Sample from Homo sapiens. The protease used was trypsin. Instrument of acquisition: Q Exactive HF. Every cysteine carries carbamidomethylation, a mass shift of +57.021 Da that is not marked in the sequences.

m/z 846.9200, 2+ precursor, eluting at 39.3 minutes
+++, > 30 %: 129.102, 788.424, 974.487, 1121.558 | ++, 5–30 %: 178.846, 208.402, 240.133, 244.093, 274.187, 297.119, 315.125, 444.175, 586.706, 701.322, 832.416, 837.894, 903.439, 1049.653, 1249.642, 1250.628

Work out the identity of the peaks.
m/z 1121.558: y10
m/z 974.487: y9
m/z 788.424: y7
m/z 837.894: precursor-H2O^2
m/z 297.119: b3-H2O
m/z 903.439: y8
m/z 274.187: y2
m/z 1249.642: y11
m/z 244.093: b2
m/z 701.322: b6-H2O
m/z 315.125: b3
m/z 444.175: b4

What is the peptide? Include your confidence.
ENAEKFADTVQGEVR, 0.90

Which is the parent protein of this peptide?
Ketimine reductase mu-crystallin (CRYM, Q14894), residues 172 to 186.